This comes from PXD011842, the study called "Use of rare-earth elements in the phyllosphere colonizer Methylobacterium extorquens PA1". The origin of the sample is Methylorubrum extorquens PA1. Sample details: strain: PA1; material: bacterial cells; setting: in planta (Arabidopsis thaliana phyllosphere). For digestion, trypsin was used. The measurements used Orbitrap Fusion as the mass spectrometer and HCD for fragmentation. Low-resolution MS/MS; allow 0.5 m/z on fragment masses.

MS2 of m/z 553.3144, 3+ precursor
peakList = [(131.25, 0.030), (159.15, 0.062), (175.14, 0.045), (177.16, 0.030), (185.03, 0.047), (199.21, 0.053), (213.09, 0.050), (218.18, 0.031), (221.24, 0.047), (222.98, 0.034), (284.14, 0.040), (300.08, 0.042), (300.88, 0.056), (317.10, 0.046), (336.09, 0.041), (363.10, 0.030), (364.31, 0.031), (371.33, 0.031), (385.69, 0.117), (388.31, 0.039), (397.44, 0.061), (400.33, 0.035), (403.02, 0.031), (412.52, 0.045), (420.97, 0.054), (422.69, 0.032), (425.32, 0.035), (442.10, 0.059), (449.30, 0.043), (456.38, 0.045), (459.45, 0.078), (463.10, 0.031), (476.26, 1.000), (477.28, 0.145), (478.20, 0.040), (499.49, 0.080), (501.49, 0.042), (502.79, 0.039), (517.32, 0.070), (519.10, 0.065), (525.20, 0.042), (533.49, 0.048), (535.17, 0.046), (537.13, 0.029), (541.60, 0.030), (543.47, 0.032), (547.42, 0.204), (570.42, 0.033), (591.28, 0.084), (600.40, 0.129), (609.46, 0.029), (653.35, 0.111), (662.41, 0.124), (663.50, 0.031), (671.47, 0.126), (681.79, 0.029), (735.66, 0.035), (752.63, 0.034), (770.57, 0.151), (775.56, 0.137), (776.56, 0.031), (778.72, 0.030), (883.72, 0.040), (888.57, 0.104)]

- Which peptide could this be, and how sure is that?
  TGASALVAVLLADPGFR, 99%

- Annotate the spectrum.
  - 131.25: a2
- 159.15: b2
- 175.14: y1
- 385.69: b9++
- 476.26: y4
- 477.28: y4 13C
- 547.42: precursor-H2O+++
- 591.28: y5
- 600.40: b7
- 653.35: b8-H2O
- 662.41: y6
- 663.50: y6 13C
- 671.47: b8 or y13++
- 770.57: b9
- 775.56: y7
- 776.56: y7 13C
- 883.72: b10
- 888.57: y8

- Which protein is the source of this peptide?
  Acid phosphatase (TK0001_4431, A0A2N9AUP6), residues 238 to 254; it is shared, with other genes numbering 1.